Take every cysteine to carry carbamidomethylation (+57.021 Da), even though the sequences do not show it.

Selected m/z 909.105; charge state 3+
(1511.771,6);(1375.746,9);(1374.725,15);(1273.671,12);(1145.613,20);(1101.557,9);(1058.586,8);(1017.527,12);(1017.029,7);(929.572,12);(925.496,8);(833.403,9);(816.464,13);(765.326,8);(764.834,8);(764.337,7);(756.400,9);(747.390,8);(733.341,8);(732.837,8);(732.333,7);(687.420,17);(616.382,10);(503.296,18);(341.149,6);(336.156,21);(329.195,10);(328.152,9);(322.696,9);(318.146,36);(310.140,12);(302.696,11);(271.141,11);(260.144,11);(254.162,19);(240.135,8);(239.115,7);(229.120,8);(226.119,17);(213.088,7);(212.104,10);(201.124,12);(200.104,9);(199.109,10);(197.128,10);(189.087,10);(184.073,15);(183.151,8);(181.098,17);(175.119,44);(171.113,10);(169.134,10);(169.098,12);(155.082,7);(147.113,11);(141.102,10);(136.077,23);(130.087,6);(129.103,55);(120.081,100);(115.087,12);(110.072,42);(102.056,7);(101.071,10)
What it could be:
#1 TSFMKS[+79.9663]NPQLHTQSELEALGVTAR | confident
Modifications: phosphorylation on S6; Molecular formula: C113H186N33O41PS; Monoisotopic mass: 2724.2942 Da; Bond coverage: 13 of 23; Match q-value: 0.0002; Organism: Neurospora crassa; Residues the ladder does not order: T1-S2, M4-N7, P8-L10, E15-L16, G20-A23
Explained peaks: 120.081 immonium F, 175.119 y1, 110.072 immonium H, 318.146 b3-H2O, 336.156 b3, 1145.613 y11, 503.296 y5, 226.119 PQ internal, 687.420 y7, 1374.725 y13, 816.464 y8, 1273.671 y12, 1017.527 y19-H3PO4^2 M+1, 201.124 VT internal, 260.144 MK internal, 171.113 LG internal, 329.195 y3-H2O, 616.382 y6, 212.104 NP internal, 101.071 immonium Q, 189.087 b2, 756.400 y14^2, 747.390 y14-H2O^2, 1058.586 y10, 925.496 y17^2, 239.115 HT internal, 1017.029 y19-H3PO4^2, 102.056 immonium E, 1511.771 y14

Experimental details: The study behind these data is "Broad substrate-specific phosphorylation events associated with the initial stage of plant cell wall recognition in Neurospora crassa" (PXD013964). The specimen is from Neurospora crassa. Recorded for this sample: strain: FGSC 2489; genotype: wild type; medium: Vogel's salts, pre-grown on 2% sucrose; treatment: glucomannodextrins; dose: 2 mM; time: 2 minute; extract: IMAC phosphopeptide enrichment. Enzyme used for proteolysis: trypsin. Instrument | Q Exactive.